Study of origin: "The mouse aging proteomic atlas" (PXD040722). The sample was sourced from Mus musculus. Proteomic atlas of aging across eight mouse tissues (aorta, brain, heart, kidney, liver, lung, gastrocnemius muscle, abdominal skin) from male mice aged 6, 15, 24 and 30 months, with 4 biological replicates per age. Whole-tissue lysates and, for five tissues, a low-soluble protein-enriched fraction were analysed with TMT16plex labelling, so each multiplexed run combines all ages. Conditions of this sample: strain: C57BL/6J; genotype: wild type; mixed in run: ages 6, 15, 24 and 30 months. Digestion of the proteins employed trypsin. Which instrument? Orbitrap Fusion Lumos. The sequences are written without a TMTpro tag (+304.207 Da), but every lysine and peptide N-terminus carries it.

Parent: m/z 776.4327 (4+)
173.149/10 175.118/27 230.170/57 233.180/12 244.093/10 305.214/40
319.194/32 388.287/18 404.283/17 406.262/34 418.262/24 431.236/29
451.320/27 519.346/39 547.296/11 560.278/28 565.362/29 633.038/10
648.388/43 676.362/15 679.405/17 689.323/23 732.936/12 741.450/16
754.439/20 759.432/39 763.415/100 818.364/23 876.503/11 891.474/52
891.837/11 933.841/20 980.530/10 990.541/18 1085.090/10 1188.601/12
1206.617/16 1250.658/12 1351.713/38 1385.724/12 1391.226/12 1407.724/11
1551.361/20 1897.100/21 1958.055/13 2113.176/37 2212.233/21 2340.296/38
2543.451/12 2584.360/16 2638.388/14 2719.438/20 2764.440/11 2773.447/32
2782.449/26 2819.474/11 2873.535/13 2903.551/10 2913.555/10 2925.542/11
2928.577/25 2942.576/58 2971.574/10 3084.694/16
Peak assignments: y1 +R at 175.118, y3 +QQ at 431.236, y4 +E at 560.278, y5 +E at 689.323, y6 +E at 818.364, y7 +K at 1250.658, y8 +T at 1351.713, y8^2+ at 676.362, y10 +LK at 1897.100, y10^3+ at 633.038, y12 +SE at 2113.176, y13 +V at 2212.233, y14 +Q at 2340.296, y16 +ED at 2584.360, b1 +T at 406.262, b2 +L at 519.346, b3 +E at 648.388, b4 +D at 763.415, b5 +Q at 891.474, b6 +V at 990.541, b8 +SE at 1206.617, b10^2+ +LK at 876.503, b14 at 2543.451, b17 +EQQ at 2928.577, b8-18 at 1188.601, int DQ at 244.093, cleaved tag at 305.214
Best match: TLEDQVSELKTKEEEQQR
Probability correct: 99%
Elemental formula: C114[13C]21H227N29[15N]6O46
Precursor error: -0.3 ppm
Bond coverage: 14 of 17
Source protein: Myosin-1 (Myh1, Q5SX40)
Residues: 1258-1275